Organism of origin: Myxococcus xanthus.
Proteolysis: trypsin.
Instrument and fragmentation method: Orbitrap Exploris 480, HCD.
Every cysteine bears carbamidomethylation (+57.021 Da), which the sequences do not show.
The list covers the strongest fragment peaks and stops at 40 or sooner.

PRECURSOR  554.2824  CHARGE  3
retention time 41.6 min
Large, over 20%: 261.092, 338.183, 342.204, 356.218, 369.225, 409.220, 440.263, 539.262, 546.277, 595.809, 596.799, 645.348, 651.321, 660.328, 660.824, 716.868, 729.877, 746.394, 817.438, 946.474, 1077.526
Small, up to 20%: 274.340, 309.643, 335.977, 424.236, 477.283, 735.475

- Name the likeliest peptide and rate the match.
  DLLELMEATVHAYR (99%)

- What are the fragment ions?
  ME internal at 261.092 | y2 at 338.183 | b3 at 342.204 | LLE internal at 356.218 | y3 at 409.220 | y9 2+ at 539.262 | y4 at 546.277 | y10 2+ at 595.809 | y5 at 645.348 | y11-H2O 2+ at 651.321 | y11 2+ at 660.328 | y11 2+ 13C at 660.824 | y12 2+ at 716.868 | y6 at 746.394 | y7 at 817.438 | y8 at 946.474 | y9 at 1077.526

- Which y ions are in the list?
  y2, y3, y4, y5, y6, y7, y8, y9, y10, y11 and y12.